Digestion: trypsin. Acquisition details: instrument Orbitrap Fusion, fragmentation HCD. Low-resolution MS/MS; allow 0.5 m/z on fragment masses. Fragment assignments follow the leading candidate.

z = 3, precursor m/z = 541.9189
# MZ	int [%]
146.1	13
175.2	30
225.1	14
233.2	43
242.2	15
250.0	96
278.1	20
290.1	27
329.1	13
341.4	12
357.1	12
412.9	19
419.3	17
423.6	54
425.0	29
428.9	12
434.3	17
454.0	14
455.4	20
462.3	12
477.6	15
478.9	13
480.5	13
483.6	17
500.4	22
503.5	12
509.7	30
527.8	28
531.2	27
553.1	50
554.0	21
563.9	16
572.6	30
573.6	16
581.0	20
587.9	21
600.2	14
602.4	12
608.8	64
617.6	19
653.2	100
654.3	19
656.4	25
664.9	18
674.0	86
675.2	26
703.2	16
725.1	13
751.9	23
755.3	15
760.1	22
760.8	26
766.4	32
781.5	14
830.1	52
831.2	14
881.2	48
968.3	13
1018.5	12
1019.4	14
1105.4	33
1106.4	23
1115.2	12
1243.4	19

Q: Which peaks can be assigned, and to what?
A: [(175.2, "y1 +R"), (290.1, "y2 +D"), (419.3, "y3 +E"), (653.2, "y5 +SF"), (766.4, "y6 +I"), (881.2, "y7 +D"), (1018.5, "y8 +H"), (509.7, "y8++"), (1105.4, "y9 +S"), (553.1, "y9++"), (674.0, "y11++ +LQ"), (755.3, "y12++ +Y"), (278.1, "b2 +NY"), (664.9, "y11-H2O++"), (250.0, "a2"), (654.3, "y5 M+1"), (1106.4, "y9 M+1")]

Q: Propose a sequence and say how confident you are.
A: {"NYLQSHDISFEDR": 0.99}

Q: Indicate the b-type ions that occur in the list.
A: b2.